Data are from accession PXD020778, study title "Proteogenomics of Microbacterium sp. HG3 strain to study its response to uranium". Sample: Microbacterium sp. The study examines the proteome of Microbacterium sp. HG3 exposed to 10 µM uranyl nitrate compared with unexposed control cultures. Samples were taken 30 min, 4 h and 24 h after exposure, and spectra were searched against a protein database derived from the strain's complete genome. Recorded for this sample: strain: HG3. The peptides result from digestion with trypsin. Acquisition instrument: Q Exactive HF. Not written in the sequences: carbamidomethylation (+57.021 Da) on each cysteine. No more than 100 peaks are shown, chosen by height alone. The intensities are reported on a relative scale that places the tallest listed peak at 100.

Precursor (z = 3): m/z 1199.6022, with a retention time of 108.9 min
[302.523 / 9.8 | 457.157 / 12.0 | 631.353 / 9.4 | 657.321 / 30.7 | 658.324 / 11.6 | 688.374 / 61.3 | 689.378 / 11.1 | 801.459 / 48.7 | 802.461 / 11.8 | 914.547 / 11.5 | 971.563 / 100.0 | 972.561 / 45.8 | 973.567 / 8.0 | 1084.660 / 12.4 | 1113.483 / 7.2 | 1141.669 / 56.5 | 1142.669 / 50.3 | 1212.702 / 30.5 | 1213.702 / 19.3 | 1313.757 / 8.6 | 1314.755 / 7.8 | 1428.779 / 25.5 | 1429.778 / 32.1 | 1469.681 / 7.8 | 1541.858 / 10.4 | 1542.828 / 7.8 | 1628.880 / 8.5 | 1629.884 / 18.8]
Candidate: PKNTTDPEDDSLGVLDEAASLDTAGIGILGGTAQVR
Match probability: 90%
Mods: none | Monoisotopic mass: 3595.7853 Da | Error: -0.2 ppm | Intensity explained: 95% | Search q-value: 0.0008 | Neutral mass: 3595.785 Da | Cleavage: one end was not made by the enzyme | Order not shown by the fragments: P1-D6, P7-D10, S11-V14, L15-A19, G31-R36
Ions assigned: 631.353 y6, 688.374 y7, 801.459 y8, 914.547 y9, 971.563 y10, 1084.660 y11, 1141.669 y12, 1212.702 y13, 1313.757 y14, 1428.779 y15, 1541.858 y16, 1628.880 y17, 657.321 b6, 1113.483 b10, 1469.681 b14, 457.157 int DPED, 658.324 b6 13C, 689.378 y7 13C, 802.461 y8 13C, 972.561 y10 13C, 973.567 y10 13C2, 1142.669 y12 13C, 1213.702 y13 13C, 1314.755 y14 13C, 1429.778 y15 13C